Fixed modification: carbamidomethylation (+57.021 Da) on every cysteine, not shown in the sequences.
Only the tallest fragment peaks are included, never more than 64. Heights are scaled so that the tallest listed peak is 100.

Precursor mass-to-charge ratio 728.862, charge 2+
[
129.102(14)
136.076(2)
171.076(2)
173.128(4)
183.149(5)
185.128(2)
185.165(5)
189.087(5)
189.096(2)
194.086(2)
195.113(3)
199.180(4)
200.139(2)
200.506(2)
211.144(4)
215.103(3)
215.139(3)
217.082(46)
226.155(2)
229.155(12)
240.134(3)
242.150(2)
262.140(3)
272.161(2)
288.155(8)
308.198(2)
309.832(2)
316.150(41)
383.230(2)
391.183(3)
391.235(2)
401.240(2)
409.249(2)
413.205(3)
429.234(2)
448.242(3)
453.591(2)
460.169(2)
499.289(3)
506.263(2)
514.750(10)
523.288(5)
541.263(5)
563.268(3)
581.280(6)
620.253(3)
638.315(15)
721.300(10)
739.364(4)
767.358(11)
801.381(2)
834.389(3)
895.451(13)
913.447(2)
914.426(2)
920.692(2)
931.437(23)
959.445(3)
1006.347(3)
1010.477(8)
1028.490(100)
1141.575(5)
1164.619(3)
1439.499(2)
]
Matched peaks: 262.140 y(2) +KD | 391.183 y(3) +E | 620.253 y(5) +ND | 721.300 y(6) +T | 834.389 y(7) +L | 931.437 y(8) +P | 1028.490 y(9) +P | 514.750 y(9)^2 | 1141.575 y(10) +L | 217.082 b(2) +TD | 316.150 b(3) +V | 429.234 b(4) +L | 1010.477 y(9)-H2O | 189.087 a(2) | 288.155 a(3) | 401.240 a(4) | 183.149 internal LP-CO | 195.113 internal PP | 211.144 internal LP | 215.103 internal DV | 215.139 internal LT | 308.198 internal LPP | 460.169 internal TNDE | 523.288 internal PPLTN | 541.263 internal PLTND | 638.315 internal PPLTND
Peptide: TDVLPPLTNDEKD
Match confidence: confident
Molecular formula: C62H101N15O25 | Calculated mass: 1455.7093 Da | Share of listed intensity explained: 69% | Neutral mass: 1455.709 Da

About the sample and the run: The sample was prepared from Caenorhabditis elegans. Recorded for this sample: strain: syp-4::ha(ie29); gfp::cosa-1(meIs8); genotype: HA-tagged SYP-4, GFP-tagged COSA-1; material: meiotic nuclei from germline; time: young adult (48 hours after L1); medium: peptone-enriched nematode growth medium with E. coli OP50; treatment: bait: anti-HA antibody (SYP-4::HA); extract: anti-HA immunoprecipitation, in-gel digestion. Proteins were subjected to digestion with chymotrypsin.